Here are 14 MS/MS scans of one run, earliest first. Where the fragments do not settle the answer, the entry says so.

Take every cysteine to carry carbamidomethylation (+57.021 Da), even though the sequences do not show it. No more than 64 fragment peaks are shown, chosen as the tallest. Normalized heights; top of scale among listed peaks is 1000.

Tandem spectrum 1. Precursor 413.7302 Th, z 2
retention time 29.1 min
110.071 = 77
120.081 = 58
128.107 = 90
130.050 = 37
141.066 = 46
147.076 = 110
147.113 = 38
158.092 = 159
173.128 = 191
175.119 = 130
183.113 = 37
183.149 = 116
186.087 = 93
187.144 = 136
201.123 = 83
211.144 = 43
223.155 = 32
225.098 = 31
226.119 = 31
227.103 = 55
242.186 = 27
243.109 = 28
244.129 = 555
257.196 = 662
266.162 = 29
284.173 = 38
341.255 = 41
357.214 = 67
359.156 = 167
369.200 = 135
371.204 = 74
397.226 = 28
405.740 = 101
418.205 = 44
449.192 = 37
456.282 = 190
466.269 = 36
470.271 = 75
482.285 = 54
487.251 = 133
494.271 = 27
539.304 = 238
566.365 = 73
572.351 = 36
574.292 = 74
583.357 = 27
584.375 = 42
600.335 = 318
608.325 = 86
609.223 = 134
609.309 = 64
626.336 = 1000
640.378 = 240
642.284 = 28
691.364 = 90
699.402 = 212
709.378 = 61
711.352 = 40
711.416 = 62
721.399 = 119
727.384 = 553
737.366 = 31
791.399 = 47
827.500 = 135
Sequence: VTSGLGHR
Match confidence: very strong, 98%
Close rivals: none
Chemical formula: C34H59N13O11
Calculated mass: 825.4457 Da
Intensity explained: 37%
Measured neutral mass: 825.446 Da
Assignments: 110.071 [imm H]; 158.092 [y(1)-NH3]; 173.128 [a(2)]; 175.119 [y(1)]; 183.113 [b(2)-H2O]; 201.123 [b(2)]; 369.200 [y(3)]; 482.285 [y(4)]; 539.304 [y(5)]; 608.325 [y(6)-H2O]; 609.309 [y(6)-NH3]; 626.336 [y(6)]; 709.378 [y(7)-H2O]; 727.384 [y(7)]

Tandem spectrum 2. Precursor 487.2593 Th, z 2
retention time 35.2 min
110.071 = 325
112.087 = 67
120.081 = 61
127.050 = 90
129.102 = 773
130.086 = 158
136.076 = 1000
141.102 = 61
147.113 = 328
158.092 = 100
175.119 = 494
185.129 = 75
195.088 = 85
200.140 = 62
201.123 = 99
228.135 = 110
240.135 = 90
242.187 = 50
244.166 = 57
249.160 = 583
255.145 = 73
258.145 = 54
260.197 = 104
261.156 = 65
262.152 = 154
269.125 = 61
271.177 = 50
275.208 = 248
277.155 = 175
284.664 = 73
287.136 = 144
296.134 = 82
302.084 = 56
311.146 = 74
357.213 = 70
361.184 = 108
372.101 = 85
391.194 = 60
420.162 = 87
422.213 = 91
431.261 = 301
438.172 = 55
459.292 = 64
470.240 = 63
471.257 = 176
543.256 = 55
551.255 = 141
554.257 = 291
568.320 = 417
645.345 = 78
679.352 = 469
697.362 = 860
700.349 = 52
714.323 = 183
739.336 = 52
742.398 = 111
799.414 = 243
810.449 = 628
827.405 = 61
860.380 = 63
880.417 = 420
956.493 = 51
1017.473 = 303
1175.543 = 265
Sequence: not identified
Measured neutral mass: 972.504 Da

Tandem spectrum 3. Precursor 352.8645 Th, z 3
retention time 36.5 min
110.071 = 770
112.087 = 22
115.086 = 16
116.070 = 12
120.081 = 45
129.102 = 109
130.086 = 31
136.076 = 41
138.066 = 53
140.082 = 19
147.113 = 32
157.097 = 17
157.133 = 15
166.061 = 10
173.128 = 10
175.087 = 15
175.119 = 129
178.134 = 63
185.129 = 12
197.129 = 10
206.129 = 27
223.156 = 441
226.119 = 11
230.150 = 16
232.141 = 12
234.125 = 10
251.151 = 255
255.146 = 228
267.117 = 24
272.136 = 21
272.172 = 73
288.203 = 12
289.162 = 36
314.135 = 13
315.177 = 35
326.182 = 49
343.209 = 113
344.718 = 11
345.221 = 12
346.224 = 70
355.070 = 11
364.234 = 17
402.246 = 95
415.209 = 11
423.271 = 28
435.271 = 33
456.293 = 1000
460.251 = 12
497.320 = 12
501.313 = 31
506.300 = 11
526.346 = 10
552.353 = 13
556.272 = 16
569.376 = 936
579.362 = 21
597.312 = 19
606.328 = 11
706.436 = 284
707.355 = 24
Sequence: KNPSEVLNR
Match confidence: moderate, 70%
Close rivals: none
Measured neutral mass: 1055.572 Da
Assignments: 112.087 [imm R-NH3]; 175.119 [y(1)]; 226.119 [b(2)-NH3]; 272.136 [y(2)-NH3]; 289.162 [y(2)]; 402.246 [y(3)]; 501.313 [y(4)]; 556.272 [b(5)]

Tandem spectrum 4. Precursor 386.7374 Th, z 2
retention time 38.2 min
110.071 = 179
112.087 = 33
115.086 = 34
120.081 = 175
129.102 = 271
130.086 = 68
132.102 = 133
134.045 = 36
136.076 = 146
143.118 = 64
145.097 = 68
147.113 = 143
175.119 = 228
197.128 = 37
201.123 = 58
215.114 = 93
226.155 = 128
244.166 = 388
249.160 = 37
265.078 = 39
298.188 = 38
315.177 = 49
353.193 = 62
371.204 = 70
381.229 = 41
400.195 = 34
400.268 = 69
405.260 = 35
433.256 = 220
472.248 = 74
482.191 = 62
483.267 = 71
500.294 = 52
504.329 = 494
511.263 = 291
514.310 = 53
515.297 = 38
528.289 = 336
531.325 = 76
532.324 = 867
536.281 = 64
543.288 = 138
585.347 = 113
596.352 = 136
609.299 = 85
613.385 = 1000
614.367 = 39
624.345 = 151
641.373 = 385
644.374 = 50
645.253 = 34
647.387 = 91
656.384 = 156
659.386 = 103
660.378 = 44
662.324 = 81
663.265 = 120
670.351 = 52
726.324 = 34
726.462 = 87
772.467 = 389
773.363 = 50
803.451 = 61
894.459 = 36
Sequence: not identified
Measured neutral mass: 771.460 Da

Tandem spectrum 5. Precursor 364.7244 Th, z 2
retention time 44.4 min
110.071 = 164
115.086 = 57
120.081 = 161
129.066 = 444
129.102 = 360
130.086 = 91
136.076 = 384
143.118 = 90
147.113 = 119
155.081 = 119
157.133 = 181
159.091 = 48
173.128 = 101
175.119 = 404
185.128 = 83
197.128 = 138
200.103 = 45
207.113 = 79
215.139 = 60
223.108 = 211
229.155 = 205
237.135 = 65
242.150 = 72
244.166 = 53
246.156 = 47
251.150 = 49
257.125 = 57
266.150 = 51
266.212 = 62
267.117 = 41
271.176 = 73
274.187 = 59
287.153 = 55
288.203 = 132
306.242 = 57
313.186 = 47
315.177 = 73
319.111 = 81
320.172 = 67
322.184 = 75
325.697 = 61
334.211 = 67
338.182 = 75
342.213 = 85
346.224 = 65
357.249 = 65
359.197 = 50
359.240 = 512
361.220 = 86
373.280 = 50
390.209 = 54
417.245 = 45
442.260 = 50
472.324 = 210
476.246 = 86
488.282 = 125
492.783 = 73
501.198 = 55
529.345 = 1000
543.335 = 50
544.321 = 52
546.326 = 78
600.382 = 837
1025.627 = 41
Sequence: GAAGIAIR
Match confidence: strong, 95%
Close rivals: none
Chemical formula: C31H57N11O9
Calculated mass: 727.4341 Da
Intensity explained: 48%
Measured neutral mass: 727.434 Da
Assignments: 129.066 [b(2)]; 157.133 [int IA-CO]; 175.119 [y(1)]; 185.128 [int IA]; 200.103 [b(3)]; 242.150 [int AGI]; 257.125 [b(4)]; 271.176 [y(2)-NH3]; 288.203 [y(2)]; 313.186 [int AAGI]; 342.213 [y(3)-NH3]; 359.240 [y(3)]; 472.324 [y(4)]; 529.345 [y(5)]; 600.382 [y(6)]

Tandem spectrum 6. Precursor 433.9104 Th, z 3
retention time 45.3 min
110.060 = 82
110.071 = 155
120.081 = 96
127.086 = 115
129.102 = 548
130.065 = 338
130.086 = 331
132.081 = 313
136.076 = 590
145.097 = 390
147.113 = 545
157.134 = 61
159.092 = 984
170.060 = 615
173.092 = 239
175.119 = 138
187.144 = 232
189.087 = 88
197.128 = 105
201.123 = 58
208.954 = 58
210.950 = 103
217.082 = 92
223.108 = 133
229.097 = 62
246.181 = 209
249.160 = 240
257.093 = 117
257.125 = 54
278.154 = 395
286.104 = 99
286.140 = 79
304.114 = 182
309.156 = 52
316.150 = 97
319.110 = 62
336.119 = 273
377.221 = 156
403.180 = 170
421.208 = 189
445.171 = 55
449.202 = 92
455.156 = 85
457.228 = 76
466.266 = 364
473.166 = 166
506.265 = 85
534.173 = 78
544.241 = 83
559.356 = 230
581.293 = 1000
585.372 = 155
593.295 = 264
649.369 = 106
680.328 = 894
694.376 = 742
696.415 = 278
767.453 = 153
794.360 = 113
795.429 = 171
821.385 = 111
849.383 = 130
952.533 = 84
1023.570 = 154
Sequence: YIAGQAHGIITR
Match confidence: strong, 90%
Close rivals: none
Chemical formula: C58H94N18O16
Calculated mass: 1298.7095 Da
Intensity explained: 14%
Measured neutral mass: 1298.709 Da
Assignments: 110.071 [imm H]; 136.076 [imm Y]; 175.119 [y(1)]; 249.160 [a(2)]; 559.356 [y(5)]; 696.415 [y(6)]; 767.453 [y(7)]; 952.533 [y(9)]; 1023.570 [y(10)]

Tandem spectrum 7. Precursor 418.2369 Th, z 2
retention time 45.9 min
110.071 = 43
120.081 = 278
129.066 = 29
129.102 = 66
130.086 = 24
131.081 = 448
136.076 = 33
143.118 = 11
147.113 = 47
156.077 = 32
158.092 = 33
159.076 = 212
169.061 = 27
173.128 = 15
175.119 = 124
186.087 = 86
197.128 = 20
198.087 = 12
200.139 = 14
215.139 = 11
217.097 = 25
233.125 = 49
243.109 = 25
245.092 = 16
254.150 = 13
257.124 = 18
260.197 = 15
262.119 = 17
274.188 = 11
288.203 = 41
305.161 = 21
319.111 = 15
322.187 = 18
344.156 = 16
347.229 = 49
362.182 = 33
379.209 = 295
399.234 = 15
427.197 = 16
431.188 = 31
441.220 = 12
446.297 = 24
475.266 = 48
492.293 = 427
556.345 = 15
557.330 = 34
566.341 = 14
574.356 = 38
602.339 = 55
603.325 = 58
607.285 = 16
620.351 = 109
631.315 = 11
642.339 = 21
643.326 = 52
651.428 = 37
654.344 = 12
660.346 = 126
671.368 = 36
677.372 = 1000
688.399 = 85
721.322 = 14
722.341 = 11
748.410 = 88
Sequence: FNQVSLK
Match confidence: very strong, 98%
Close rivals: none
Chemical formula: C38H62N10O11
Calculated mass: 834.4600 Da
Intensity explained: 17%
Measured neutral mass: 834.459 Da
Assignments: 120.081 [imm F]; 129.102 [y(1)-H2O]; 130.086 [y(1)-NH3]; 147.113 [y(1)]; 215.139 [y(4)-NH3++]; 245.092 [b(2)-NH3]; 260.197 [y(2)]; 262.119 [b(2)]; 347.229 [y(3)]; 362.182 [a(3)]; 446.297 [y(4)]; 556.345 [y(5)-H2O]; 557.330 [y(5)-NH3]; 574.356 [y(5)]; 671.368 [y(6)-NH3]; 688.399 [y(6)]

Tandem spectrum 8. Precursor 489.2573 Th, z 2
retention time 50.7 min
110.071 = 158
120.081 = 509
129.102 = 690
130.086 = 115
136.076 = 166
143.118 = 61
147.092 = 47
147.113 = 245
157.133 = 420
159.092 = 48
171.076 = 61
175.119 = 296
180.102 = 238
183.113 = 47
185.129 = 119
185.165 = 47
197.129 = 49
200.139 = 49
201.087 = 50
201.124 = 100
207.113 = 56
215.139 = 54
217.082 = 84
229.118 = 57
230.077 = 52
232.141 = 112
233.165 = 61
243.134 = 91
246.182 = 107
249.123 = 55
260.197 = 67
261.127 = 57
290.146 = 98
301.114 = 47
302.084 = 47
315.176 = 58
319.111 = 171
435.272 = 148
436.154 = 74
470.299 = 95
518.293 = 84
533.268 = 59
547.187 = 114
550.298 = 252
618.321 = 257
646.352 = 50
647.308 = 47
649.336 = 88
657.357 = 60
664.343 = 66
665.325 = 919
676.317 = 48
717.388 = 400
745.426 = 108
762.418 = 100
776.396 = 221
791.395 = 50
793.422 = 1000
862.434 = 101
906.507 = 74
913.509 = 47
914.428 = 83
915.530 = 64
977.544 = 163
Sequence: LM(+15.99)VSLADGR
Match confidence: weak, 50%
Close rivals: none
Measured neutral mass: 976.500 Da
Assignments: 175.119 [y(1)]; 197.129 [b(2)-CH4SO]; 232.141 [y(2)]; 261.127 [b(2)]; 618.321 [y(6)]; 717.388 [y(7)]

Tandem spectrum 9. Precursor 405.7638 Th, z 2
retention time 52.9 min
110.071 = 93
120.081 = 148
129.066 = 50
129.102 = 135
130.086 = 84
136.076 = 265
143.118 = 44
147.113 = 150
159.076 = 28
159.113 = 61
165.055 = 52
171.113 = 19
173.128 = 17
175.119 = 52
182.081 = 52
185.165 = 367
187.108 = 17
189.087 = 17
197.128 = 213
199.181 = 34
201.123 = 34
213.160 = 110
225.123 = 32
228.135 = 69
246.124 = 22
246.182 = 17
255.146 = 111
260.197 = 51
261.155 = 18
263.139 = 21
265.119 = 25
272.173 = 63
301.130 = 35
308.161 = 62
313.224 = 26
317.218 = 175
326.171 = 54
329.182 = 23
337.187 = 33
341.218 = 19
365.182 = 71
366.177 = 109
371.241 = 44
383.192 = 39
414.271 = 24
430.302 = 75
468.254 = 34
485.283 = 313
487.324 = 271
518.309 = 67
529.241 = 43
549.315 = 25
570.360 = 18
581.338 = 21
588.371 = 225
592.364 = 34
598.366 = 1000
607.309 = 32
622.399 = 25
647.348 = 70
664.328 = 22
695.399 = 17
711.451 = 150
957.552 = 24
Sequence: VIINVPR
Match confidence: strong, 95%
Close rivals: none
Chemical formula: C37H67N11O9
Calculated mass: 809.5123 Da
Intensity explained: 45%
Measured neutral mass: 809.513 Da
Assignments: 175.119 [y(1)]; 185.165 [a(2)]; 197.128 [int VP]; 213.160 [b(2)]; 228.135 [int IN]; 255.146 [y(2)-NH3]; 272.173 [y(2)]; 341.218 [int IIN]; 371.241 [y(3)]; 468.254 [y(4)-NH3]; 485.283 [y(4)]; 581.338 [y(5)-NH3]; 598.366 [y(5)]; 711.451 [y(6)]

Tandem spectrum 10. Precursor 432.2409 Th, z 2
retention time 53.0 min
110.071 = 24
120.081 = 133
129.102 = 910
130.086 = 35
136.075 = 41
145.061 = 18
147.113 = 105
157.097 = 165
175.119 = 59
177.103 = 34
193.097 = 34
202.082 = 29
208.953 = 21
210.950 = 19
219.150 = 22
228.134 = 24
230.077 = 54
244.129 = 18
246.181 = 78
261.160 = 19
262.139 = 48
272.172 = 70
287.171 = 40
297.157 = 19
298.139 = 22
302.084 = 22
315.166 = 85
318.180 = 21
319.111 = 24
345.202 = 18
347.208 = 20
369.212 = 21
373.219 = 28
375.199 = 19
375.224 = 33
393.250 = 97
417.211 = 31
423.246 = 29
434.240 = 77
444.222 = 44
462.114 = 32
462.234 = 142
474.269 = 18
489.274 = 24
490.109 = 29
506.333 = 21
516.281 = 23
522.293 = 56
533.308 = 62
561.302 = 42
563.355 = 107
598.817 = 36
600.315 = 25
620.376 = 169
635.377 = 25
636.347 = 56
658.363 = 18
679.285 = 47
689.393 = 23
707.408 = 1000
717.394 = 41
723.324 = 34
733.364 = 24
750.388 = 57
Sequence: INFSINR
Match confidence: moderate, 70%
Close rivals: none
Measured neutral mass: 862.467 Da
Assignments: 120.081 [imm F]; 175.119 [y(1)]; 228.134 [b(2)]; 347.208 [a(3)]; 375.199 [b(3)]; 434.240 [a(4)]; 444.222 [b(4)-H2O]; 462.234 [b(4)]; 489.274 [y(4)]; 636.347 [y(5)]; 733.364 [y(6)-NH3]; 750.388 [y(6)]

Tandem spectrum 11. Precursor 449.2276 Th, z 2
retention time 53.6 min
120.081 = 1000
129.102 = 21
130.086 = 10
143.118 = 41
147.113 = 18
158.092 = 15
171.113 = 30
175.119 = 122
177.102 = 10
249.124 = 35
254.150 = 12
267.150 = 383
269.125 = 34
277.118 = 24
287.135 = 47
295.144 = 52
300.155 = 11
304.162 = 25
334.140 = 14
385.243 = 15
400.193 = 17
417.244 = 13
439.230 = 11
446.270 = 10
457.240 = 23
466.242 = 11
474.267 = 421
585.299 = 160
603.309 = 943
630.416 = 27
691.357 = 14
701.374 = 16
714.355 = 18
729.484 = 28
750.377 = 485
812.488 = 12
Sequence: FFEGIER
Match confidence: very strong, 98%
Close rivals: none
Chemical formula: C42H60N10O12
Calculated mass: 896.4392 Da
Intensity explained: 93%
Measured neutral mass: 896.441 Da
Assignments: 120.081 [imm F]; 143.118 [int GI-CO]; 158.092 [y(1)-NH3]; 171.113 [int GI]; 175.119 [y(1)]; 249.124 [int FE-CO]; 267.150 [a(2)]; 277.118 [int FE]; 287.135 [y(2)-NH3]; 295.144 [b(2)]; 300.155 [int EGI]; 304.162 [y(2)]; 334.140 [int FEG]; 417.244 [y(3)]; 457.240 [y(4)-NH3]; 474.267 [y(4)]; 585.299 [y(5)-H2O]; 603.309 [y(5)]; 750.377 [y(6)]

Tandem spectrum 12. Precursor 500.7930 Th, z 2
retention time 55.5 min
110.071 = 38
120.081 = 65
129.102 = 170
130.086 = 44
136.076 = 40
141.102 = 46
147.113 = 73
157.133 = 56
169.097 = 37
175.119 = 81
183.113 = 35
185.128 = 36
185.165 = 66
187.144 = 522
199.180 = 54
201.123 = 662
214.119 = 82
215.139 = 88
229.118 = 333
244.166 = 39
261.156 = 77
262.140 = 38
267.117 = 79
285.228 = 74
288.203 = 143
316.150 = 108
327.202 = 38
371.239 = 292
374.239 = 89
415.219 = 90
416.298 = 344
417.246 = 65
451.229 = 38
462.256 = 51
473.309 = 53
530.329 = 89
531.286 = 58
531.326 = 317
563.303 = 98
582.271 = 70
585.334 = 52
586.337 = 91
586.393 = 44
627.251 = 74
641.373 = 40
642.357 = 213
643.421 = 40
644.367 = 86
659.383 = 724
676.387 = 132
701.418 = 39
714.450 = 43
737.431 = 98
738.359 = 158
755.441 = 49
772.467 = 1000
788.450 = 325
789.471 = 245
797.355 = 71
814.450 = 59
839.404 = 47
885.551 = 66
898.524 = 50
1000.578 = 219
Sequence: DLLQDLRK
Match confidence: very strong, 98%
Close rivals: none
Chemical formula: C43H77N13O14
Calculated mass: 999.5713 Da
Intensity explained: 49%
Measured neutral mass: 999.571 Da
Assignments: 129.102 [y(1)-H2O]; 130.086 [y(1)-NH3]; 147.113 [y(1)]; 201.123 [a(2)]; 229.118 [b(2)]; 416.298 [y(3)]; 531.326 [y(4)]; 641.373 [y(5)-H2O]; 642.357 [y(5)-NH3]; 659.383 [y(5)]; 755.441 [y(6)-NH3]; 772.467 [y(6)]; 885.551 [y(7)]; 1000.578 [precursor]

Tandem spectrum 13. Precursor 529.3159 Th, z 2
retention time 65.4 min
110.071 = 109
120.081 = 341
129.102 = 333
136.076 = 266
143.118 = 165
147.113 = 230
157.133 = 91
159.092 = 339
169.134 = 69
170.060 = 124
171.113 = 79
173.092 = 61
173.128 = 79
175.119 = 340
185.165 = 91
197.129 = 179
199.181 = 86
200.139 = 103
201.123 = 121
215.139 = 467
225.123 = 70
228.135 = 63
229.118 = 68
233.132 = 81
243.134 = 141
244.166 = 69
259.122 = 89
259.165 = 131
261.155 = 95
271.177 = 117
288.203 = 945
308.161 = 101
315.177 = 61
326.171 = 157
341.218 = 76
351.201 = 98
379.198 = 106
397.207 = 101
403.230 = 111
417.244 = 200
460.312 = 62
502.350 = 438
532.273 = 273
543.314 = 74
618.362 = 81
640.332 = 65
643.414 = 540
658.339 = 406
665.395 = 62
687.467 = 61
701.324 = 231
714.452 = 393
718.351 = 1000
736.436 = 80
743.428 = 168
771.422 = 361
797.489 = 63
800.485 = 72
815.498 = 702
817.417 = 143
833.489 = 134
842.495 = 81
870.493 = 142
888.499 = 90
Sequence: unknown
Measured neutral mass: 1056.617 Da

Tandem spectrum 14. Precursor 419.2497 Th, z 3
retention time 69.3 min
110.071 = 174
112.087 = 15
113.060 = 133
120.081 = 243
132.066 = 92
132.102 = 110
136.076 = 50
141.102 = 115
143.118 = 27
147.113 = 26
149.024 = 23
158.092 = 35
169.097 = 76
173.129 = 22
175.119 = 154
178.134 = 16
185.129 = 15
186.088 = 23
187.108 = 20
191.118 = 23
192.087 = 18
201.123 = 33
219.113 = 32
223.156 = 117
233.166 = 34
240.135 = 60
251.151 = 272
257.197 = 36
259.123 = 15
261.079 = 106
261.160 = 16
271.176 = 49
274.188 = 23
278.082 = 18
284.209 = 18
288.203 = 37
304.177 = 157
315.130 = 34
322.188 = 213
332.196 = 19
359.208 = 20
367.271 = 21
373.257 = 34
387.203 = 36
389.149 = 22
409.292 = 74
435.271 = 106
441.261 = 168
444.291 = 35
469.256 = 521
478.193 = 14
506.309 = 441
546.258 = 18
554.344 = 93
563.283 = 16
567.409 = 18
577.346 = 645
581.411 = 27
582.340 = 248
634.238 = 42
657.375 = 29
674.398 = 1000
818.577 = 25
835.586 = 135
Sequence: HLAFIPAAFLR
Match confidence: very strong, 99%
Close rivals: none
Chemical formula: C62H94N16O12
Calculated mass: 1254.7237 Da
Intensity explained: 79%
Measured neutral mass: 1254.727 Da
Assignments: 110.071 [imm H]; 112.087 [imm R-NH3]; 120.081 [imm F]; 141.102 [int PA-CO]; 158.092 [y(1)-NH3]; 169.097 [int PA]; 175.119 [y(1)]; 185.129 [int LA]; 191.118 [int AF-CO]; 219.113 [int AF]; 223.156 [a(2)]; 233.166 [int FI-CO]; 240.135 [int PAA]; 251.151 [b(2)]; 261.160 [int FI]; 271.176 [y(2)-NH3]; 288.203 [y(2)]; 304.177 [b(3)-H2O]; 322.188 [b(3)]; 332.196 [int LAF]; 387.203 [int PAAF]; 435.271 [y(3)]; 441.261 [a(4)]; 469.256 [b(4)]; 506.309 [y(4)]; 554.344 [a(5)]; 577.346 [y(5)]; 582.340 [b(5)]; 657.375 [y(6)-NH3]; 674.398 [y(6)]

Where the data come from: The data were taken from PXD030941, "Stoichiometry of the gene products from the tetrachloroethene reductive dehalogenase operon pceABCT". Sonication lysis, ultracentrifugation into soluble and membrane fractions, RapiGest, reduction/alkylation, Trypsin/LysC digestion, C18 stage tip; nanoLC C18 150 min gradient on Orbitrap Exploris 480, DDA top10 HCD. Proteolysis was carried out with trypsin. MS/MS acquired on Orbitrap Exploris 480.